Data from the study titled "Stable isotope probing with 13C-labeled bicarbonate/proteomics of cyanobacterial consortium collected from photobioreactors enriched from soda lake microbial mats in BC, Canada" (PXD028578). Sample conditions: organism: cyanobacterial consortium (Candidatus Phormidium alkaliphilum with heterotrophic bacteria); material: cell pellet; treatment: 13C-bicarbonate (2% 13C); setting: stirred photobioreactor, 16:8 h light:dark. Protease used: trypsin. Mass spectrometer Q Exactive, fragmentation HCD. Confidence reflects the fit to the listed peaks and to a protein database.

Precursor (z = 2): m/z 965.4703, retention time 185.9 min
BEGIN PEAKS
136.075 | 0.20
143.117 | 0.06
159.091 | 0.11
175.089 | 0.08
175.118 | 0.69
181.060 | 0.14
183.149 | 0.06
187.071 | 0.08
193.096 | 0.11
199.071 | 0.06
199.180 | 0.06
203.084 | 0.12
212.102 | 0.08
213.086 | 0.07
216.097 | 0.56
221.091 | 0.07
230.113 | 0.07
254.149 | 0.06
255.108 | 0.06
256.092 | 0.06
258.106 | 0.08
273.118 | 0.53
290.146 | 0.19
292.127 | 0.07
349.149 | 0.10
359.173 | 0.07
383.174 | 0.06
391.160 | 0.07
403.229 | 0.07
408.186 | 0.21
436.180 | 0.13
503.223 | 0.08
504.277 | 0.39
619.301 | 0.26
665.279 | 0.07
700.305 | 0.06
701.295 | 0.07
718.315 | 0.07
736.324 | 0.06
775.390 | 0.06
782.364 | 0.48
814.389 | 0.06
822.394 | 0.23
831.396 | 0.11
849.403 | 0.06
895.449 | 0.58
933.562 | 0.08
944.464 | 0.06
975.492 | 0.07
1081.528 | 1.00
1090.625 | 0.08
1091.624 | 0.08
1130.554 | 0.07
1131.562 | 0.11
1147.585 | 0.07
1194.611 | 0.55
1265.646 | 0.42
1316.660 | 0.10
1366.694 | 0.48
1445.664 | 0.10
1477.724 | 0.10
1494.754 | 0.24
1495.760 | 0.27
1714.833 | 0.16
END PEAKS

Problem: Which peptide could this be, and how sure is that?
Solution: SQGYQTALWLYDTIDR
Certainty: firm, 99%

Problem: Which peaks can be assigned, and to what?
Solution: {"136.08": "imm. Y", "159.09": "imm. W", "175.12": "y1", "193.10": "internal GY-28", "199.07": "b2-17", "212.10": "internal QT-18", "216.10": "b2", "221.09": "internal GY", "230.11": "internal QT", "255.11": "b3-18", "256.09": "b3-17", "273.12": "b3", "290.15": "y2", "292.13": "internal YQ", "349.15": "internal QGY", "403.23": "y3", "408.19": "a4", "436.18": "b4", "504.28": "y4", "619.30": "y5", "718.32": "b7-18", "736.32": "b7", "782.36": "y6", "831.40": "b8-18", "849.40": "b8", "895.45": "y7", "1081.53": "y8", "1130.55": "b10-18", "1194.61": "y9", "1265.65": "y10", "1366.69": "y11", "1477.72": "y12-17", "1494.75": "y12", "1495.76": "y12 M+1", "1714.83": "y14"}